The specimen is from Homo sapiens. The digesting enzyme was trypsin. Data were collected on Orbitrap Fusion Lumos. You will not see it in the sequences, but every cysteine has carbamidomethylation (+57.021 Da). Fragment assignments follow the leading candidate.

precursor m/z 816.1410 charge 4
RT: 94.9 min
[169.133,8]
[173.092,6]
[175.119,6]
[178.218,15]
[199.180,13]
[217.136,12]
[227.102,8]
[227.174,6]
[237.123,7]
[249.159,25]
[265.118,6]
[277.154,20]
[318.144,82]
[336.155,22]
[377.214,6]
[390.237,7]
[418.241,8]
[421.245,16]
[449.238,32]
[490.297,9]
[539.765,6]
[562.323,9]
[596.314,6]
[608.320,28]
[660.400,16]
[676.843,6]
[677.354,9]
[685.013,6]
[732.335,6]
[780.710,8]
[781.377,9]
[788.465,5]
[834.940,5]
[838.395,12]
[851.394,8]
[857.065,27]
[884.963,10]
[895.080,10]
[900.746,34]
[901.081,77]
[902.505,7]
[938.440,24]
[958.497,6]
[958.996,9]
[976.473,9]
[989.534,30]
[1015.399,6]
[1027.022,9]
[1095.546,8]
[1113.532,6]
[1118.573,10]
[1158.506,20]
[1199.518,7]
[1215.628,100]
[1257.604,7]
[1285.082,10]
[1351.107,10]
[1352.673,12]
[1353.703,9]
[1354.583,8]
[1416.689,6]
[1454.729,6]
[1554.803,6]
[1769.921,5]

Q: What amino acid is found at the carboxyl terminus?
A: Arginine (R)

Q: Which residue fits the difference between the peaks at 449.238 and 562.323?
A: For a gap of 113.085, the match is leucine or isoleucine (L/I), with residue mass 113.084.

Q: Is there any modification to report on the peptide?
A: No, none to report.

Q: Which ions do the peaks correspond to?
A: y1 +R = 175.119 | y3 +TT = 377.214 | y4 +L = 490.297 | y6 +GI = 660.400 | y7 +Q = 788.465 | y8 +N = 902.505 | y9 +S = 989.534 | y10 +E = 1118.573 | y11 +P = 1215.628 | y11^2+ = 608.320 | y12 +H = 1352.673 | y12^2+ = 676.843 | y16^2+ = 884.963 | y17^2+ +F = 958.497 | y18^2+ +H = 1027.022 | y18^3+ = 685.013 | y21^3+ +DGD = 780.710 | y24^2+ +GGD = 1285.082 | y24^3+ = 857.065 | y25^3+ +M = 900.746 | y26^3+ +I = 938.440 | b2 +AT = 173.092 | b3 +Y = 336.155 | b4 +L = 449.238 | b5 +I = 562.323 | b3-H2O = 318.144 | a4 = 421.245 | int(LI-CO) = 199.180 | int(PE) = 227.102 | int(LI) = 227.174 | int(TY-CO) = 237.123 | int(YL-CO) = 249.159 | int(TY) = 265.118 | int(YL) = 277.154 | int(YLI) = 390.237 | y25^3+ M+1 = 901.081 | y17^2+ M+1 = 958.996

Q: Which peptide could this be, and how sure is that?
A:
- ATYLIMGGDDGDHFTITTHPESNQGILTTR, probability 0.99

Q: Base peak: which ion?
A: m/z 1215.628 corresponds to y11, i.e. the last 11 residues (PESNQGILTTR), charge 1+.

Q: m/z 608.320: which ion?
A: You are looking at y11^2+ at m/z 608.320, which corresponds to the last 11 residues (PESNQGILTTR), charge 2+.

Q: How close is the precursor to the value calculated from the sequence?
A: The theoretical m/z is 816.1425, which gives an error of -1.8 ppm.